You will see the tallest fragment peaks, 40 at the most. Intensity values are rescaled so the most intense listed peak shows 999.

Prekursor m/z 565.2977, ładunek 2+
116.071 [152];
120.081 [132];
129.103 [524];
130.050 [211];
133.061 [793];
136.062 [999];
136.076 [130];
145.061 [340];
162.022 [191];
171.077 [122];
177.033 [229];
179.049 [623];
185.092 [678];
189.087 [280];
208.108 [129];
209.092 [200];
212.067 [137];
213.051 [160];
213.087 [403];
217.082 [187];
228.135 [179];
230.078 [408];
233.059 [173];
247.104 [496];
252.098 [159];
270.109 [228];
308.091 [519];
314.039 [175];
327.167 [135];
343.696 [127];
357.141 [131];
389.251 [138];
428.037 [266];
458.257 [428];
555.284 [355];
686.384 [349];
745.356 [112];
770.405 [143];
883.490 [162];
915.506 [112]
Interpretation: DPGSAKTILNN
Est. probability: 99%
Chemical formula: C47H80N14O18 | Intensity explained: 32% | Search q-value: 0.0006 | From protein: Carbonic anhydrase 3 (Ca3, P16015) | Organism: Mus musculus | Measured neutral mass: 1128.581 Da | Order not fixed by the main ion series: D1-P2, A5-I8
Explained peaks:
y1: 133.061
a2: 185.092
y2: 247.104
y2-NH3: 230.078
b2: 213.087
b3: 270.109
b9: 883.490
b3-H2O: 252.098
b8: 770.405
b4: 357.141

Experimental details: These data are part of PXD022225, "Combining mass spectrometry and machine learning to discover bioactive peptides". Source organism: Mus musculus. These are peptides measured without any protease digest. Method used for fragmentation: HCD.